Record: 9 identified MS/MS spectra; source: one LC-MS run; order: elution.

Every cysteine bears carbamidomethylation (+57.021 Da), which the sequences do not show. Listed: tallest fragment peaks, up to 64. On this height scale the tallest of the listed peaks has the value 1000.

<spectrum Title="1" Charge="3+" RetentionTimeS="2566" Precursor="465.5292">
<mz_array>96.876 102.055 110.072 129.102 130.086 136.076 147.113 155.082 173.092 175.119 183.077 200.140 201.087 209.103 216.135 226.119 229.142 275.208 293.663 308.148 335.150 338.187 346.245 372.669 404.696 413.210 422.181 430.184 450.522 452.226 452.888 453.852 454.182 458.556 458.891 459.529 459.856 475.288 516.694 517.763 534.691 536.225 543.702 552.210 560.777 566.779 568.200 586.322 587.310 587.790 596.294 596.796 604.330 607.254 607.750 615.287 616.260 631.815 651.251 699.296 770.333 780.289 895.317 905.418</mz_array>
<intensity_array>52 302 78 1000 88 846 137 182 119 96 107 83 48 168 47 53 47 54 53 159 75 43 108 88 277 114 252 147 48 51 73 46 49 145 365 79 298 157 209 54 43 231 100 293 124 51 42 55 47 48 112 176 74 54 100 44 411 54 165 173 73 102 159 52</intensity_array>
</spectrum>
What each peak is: [(102.055, "immonium E"), (110.072, "immonium H"), (136.076, "immonium Y"), (175.119, "y1"), (200.140, "internal KA"), (209.103, "internal AH"), (308.148, "b5 2+"), (335.150, "y2"), (372.669, "b6 2+"), (422.181, "y3"), (430.184, "b7 2+"), (452.226, "internal KAHD"), (459.529, "p-H2O 3+"), (459.856, "p-NH3 3+"), (516.694, "y8 2+"), (536.225, "y4"), (543.702, "y9-NH3 2+"), (552.210, "y9 2+"), (607.254, "y10-H2O 2+"), (607.750, "y10-NH3 2+"), (615.287, "b5"), (616.260, "y10 2+"), (651.251, "y5"), (780.289, "y6"), (895.317, "y7")]
Top hit: YKAHDEDNSCR
Certainty: 0.99
Mods: only the fixed ones | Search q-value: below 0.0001

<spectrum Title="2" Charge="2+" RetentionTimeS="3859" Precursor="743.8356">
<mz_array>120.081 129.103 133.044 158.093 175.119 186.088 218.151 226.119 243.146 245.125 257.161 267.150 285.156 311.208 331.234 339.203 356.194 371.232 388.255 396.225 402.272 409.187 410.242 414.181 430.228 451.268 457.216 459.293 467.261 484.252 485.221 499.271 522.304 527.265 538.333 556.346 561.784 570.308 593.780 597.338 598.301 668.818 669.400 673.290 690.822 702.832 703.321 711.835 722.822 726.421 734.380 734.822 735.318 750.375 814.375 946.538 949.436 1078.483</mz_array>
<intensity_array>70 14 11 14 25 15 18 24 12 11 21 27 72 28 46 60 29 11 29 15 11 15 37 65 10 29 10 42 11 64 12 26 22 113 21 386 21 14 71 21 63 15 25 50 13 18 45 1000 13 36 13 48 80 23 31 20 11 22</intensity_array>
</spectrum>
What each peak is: [(158.093, "a2"), (175.119, "y1"), (186.088, "b2"), (245.125, "y2-NH3"), (409.187, "y3"), (457.216, "b4"), (561.784, "y9-CH4SO 2+"), (593.780, "y9 2+"), (673.290, "b6"), (711.835, "p-CH4SO 2+"), (734.822, "p-H2O 2+"), (735.318, "p-NH3 2+"), (750.375, "y6-CH4SO"), (814.375, "y6"), (949.436, "b8"), (1078.483, "b9")]
Top hit: NADRTDLYEM[+15.9949]SR
Certainty: 0.90
Mods: oxidation on M10 | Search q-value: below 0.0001

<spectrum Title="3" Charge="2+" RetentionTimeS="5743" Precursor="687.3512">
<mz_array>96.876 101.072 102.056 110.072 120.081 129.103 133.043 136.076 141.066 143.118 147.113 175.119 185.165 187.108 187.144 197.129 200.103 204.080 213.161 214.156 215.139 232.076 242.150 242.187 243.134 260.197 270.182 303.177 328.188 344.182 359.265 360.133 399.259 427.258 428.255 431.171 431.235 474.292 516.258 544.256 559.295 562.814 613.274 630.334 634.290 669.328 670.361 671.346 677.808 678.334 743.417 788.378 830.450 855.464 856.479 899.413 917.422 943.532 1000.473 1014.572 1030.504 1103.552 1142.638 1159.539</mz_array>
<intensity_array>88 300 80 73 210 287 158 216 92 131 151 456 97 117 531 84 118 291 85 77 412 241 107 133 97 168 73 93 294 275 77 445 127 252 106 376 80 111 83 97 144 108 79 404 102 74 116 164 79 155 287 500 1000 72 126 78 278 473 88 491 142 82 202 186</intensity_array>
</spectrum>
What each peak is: [(101.072, "immonium Q"), (133.043, "a1"), (175.119, "y1"), (200.103, "internal AQ"), (204.080, "a2"), (232.076, "b2"), (303.177, "y3"), (360.133, "b3"), (431.171, "b4"), (431.235, "y4"), (516.258, "a5"), (544.256, "b5"), (559.295, "y5"), (562.814, "y11-H2O 2+"), (613.274, "b6-H2O"), (630.334, "y6"), (743.417, "y7"), (830.450, "y8"), (943.532, "y9"), (1014.572, "y10"), (1142.638, "y11")]
Top hit: CAQALSLAQQGAR
Certainty: 0.99
Mods: only the fixed ones | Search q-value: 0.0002

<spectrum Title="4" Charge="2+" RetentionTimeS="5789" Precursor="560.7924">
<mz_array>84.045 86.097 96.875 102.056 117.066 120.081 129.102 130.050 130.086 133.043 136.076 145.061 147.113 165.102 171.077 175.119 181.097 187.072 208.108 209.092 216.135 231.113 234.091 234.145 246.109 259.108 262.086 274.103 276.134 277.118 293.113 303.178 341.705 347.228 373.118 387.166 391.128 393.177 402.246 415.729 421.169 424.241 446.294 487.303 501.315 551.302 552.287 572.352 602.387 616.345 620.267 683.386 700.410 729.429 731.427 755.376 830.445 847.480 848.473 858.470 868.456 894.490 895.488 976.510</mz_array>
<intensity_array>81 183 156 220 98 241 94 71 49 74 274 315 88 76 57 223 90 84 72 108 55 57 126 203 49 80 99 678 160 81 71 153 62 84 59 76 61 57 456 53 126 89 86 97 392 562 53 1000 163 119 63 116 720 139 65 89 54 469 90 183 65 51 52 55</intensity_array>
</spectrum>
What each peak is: [(84.045, "immonium E-H2O"), (102.056, "immonium E"), (117.066, "a2"), (120.081, "immonium F"), (145.061, "b2"), (175.119, "y1"), (187.072, "internal GE"), (246.109, "a3"), (259.108, "internal EF-H2O"), (274.103, "b3"), (276.134, "internal FQ"), (277.118, "internal EF"), (303.178, "y2"), (393.177, "a4"), (402.246, "y3"), (415.729, "y7-NH3 2+"), (421.169, "b4"), (424.241, "y7 2+"), (501.315, "y4"), (572.352, "y5"), (620.267, "b6"), (683.386, "y6-NH3"), (700.410, "y6"), (830.445, "y7-NH3"), (847.480, "y7")]
Top hit: SGEFQAVVQR
Certainty: 0.99
Mods: none | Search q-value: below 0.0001
Probably co-isolated: CTELEAQLR, 2+, precursor 560.28. Ions: b2 262.086, b3 391.128, y5 616.345, y6 729.429, y7 858.470

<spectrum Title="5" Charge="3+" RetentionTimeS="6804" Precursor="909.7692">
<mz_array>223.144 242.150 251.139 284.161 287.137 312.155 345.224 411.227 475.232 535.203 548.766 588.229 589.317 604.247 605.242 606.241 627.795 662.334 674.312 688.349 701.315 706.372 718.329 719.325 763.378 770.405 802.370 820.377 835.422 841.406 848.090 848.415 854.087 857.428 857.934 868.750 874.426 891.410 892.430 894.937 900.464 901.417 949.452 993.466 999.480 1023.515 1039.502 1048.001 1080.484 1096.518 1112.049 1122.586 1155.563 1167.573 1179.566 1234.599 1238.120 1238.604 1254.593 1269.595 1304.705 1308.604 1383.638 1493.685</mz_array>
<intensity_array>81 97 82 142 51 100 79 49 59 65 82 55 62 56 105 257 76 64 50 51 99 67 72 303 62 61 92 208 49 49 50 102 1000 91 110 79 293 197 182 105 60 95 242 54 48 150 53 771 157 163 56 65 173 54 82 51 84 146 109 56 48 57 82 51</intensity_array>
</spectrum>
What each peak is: [(475.232, "y9 2+"), (548.766, "y10 2+"), (627.795, "y12 2+"), (688.349, "y6-H2O"), (706.372, "y6"), (835.422, "y7"), (841.406, "y16 2+"), (874.426, "y8-H2O"), (892.430, "y8"), (949.452, "y9"), (999.480, "y19 2+"), (1039.502, "y20-NH3 2+"), (1048.001, "y20 2+"), (1096.518, "y10"), (1112.049, "y21 2+"), (1155.563, "y22 2+"), (1167.573, "y11"), (1254.593, "y12"), (1383.638, "y13")]
Top hit: [+42.0106]-M[+15.9949]DLSKPSTQANLESAFGGESMANRK
Certainty: 0.90
Mods: acetylation on the N-terminus and oxidation on M1 | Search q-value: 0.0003

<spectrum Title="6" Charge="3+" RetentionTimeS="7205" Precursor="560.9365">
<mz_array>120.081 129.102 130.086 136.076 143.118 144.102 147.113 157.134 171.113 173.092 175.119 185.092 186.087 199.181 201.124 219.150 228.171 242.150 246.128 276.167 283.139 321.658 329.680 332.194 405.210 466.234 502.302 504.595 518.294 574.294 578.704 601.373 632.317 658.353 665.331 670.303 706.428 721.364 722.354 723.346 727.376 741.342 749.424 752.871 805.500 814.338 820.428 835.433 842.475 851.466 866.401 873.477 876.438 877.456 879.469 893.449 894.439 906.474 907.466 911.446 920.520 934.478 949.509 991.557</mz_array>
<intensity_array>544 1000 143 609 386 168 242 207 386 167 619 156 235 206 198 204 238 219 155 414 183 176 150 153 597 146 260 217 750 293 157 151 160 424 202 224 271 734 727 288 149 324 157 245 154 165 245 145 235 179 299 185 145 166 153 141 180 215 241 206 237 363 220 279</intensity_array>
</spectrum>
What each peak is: [(175.119, "y1"), (242.150, "internal GIA"), (276.167, "y2"), (405.210, "y3"), (518.294, "y4"), (658.353, "y6-CH4SO"), (665.331, "y5"), (722.354, "y6"), (835.433, "y7"), (842.475, "y8-CH4SO"), (906.474, "y8")]
Top hit: [+42.0106]-ANETM[+15.9949]GIALGM[+15.9949]IETR
Certainty: 0.99
Mods: acetylation on the N-terminus, oxidation on M5 and oxidation on M11 | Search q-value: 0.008

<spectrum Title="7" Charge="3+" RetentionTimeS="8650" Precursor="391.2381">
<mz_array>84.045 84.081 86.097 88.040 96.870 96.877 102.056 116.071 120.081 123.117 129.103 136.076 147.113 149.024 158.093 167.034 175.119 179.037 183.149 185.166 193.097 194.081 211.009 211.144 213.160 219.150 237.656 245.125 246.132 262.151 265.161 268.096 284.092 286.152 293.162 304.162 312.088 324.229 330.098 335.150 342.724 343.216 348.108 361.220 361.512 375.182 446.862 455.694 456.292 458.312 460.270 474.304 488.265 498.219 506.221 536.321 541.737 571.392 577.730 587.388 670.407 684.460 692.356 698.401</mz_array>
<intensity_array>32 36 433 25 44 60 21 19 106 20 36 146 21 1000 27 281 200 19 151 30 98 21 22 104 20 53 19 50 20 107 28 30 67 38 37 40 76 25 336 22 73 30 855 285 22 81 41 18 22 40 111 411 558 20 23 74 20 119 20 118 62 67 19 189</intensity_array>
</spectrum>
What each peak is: [(86.097, "immonium L/I"), (158.093, "y1-NH3"), (175.119, "y1"), (237.656, "y4 2+"), (245.125, "y2-NH3"), (262.151, "y2"), (293.162, "b5 2+"), (324.229, "internal LPL"), (342.724, "y6 2+"), (361.220, "y3"), (375.182, "b3"), (456.292, "y4-H2O"), (460.270, "a4"), (474.304, "y4"), (488.265, "b4"), (587.388, "y5"), (670.407, "a6"), (698.401, "b6")]
Top hit: RMSLPLLVSR
Certainty: 0.99
Mods: none | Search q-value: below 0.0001

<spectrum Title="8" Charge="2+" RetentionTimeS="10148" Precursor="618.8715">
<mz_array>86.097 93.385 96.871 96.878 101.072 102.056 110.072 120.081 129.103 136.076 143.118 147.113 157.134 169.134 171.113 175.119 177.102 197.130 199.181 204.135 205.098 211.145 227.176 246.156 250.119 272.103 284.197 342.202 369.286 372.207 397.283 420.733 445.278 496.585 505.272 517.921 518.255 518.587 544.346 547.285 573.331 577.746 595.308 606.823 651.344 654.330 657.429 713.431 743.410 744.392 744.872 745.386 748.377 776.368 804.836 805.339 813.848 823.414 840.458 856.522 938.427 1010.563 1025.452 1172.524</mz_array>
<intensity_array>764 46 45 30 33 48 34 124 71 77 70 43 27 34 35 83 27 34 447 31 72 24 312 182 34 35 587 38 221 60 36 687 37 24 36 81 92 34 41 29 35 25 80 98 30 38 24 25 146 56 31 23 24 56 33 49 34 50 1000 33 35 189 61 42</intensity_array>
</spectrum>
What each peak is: [(86.097, "immonium L/I"), (143.118, "internal LG-CO"), (169.134, "internal PV-CO"), (171.113, "internal LG"), (175.119, "y1"), (197.130, "internal PV"), (199.181, "a2"), (211.145, "internal LP"), (227.176, "b2"), (246.156, "y2"), (284.197, "b3"), (369.286, "a4"), (372.207, "y7 2+"), (397.283, "b4"), (420.733, "y8 2+"), (547.285, "y5"), (595.308, "internal PPVVSD"), (743.410, "y7"), (840.458, "y8"), (1010.563, "y10")]
Top hit: LLGLPPVVSDAR
Certainty: 0.99
Mods: none | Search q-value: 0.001

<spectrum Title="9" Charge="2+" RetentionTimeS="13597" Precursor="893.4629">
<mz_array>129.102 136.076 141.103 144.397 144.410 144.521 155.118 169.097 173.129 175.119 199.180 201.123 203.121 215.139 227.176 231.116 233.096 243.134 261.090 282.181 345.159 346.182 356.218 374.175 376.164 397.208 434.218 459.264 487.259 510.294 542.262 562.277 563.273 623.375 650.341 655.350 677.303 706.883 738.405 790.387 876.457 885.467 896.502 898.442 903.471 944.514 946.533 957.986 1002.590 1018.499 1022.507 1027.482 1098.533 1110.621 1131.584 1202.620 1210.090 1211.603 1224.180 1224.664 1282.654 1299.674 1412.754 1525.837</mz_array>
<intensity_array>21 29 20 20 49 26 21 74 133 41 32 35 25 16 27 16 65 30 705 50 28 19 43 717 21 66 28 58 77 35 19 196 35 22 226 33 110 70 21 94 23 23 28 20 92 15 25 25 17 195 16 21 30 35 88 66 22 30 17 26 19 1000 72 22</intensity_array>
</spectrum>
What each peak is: [(141.103, "internal PA-CO"), (169.097, "internal PA"), (175.119, "y1"), (199.180, "internal IL-CO"), (215.139, "internal EI-CO"), (227.176, "internal IL"), (233.096, "a2"), (243.134, "internal EI"), (261.090, "b2"), (282.181, "internal LPA"), (346.182, "a3"), (356.218, "internal EIL"), (374.175, "b3"), (397.208, "internal PAID"), (434.218, "y3"), (459.264, "a4"), (487.259, "b4"), (510.294, "internal PAIDL"), (562.277, "y5"), (623.375, "internal PAIDLL"), (650.341, "y12 2+"), (655.350, "b6"), (677.303, "y6"), (706.883, "y13 2+"), (790.387, "y7"), (885.467, "y8-H2O"), (903.471, "y8"), (1018.499, "y9"), (1131.584, "y10"), (1202.620, "y11"), (1224.664, "b11"), (1282.654, "y12-NH3"), (1299.674, "y12"), (1412.754, "y13"), (1525.837, "y14")]
Top hit: MEILPAIDLLDGACVR
Certainty: 0.99
Mods: only the fixed ones | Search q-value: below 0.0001

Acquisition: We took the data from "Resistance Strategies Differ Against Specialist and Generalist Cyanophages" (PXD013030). Digestion of the proteins employed trypsin. Acquisition: HCD on Q Exactive.